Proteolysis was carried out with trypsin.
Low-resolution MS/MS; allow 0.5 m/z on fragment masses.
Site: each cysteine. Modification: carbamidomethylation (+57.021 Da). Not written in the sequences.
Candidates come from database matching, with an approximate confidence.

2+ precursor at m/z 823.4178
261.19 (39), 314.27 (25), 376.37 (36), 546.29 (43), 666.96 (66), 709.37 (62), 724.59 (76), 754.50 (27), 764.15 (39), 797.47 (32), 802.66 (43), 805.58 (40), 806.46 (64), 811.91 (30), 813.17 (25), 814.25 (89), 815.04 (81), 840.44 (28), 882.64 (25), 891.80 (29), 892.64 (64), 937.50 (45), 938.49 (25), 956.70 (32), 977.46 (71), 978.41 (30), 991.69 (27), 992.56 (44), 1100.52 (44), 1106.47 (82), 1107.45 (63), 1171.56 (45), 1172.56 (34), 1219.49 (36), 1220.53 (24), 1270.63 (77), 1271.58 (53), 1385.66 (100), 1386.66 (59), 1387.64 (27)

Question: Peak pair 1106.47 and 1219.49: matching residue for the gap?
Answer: For a gap of 113.02, the match is leucine or isoleucine (L/I), with residue mass 113.08.

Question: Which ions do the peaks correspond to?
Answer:
261.19 y2
376.37 y3
546.29 y5
709.37 y6
840.44 y7
977.46 y8
1106.47 y9
1219.49 y10
666.96 y11²⁺
724.59 y12²⁺
314.27 b3
806.46 b7
937.50 b8
1100.52 b9
1171.56 b10
1270.63 b11
1385.66 b12
814.25 precursor-H2O²⁺
938.49 b8+i
978.41 y8+i
1107.45 y9+i
1172.56 b10+i
1220.53 y10+i
1271.58 b11+i
1386.66 b12+i

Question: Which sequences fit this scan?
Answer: VVDLIEHMYAVDNK
Est. probability: 0.99